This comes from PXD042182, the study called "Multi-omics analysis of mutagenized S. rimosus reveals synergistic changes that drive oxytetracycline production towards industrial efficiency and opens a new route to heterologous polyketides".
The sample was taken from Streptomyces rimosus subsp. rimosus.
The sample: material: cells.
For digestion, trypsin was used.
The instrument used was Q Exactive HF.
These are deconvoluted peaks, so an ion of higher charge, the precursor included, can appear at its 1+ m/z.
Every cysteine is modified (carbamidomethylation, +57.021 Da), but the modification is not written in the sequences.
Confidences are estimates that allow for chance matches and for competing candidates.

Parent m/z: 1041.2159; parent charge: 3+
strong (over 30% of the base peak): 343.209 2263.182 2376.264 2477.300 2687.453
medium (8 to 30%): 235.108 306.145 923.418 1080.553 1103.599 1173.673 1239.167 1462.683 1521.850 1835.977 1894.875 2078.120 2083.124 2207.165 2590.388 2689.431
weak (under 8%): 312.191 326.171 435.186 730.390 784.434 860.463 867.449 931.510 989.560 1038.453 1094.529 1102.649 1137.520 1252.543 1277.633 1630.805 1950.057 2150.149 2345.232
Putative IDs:
1) YAAEPLTLGGAEIAAGDVVLVSPGAANRDPAR - strong, 90%
Modified residues: none; Formula: C136H221N39O45; Calculated monoisotopic mass: 3120.6204 Da; Precursor mass error: +1.8 ppm; Share of listed intensity explained: 65%; Protein match: Cytochrome P450 107B1 (SRIMR7_06490, A0ABY3YUS8); Species: Streptomyces rimosus
Fragment assignments:
235.108: b2
306.145: b3
312.191: internal PLT
343.209: y3
435.186: b4
1094.529: y11-NH3
1239.167: y26 2+
1521.850: y15
1835.977: y19
2078.120: y21
2263.182: y24
2376.264: y25
2477.300: y26
2590.388: y27
2687.453: y28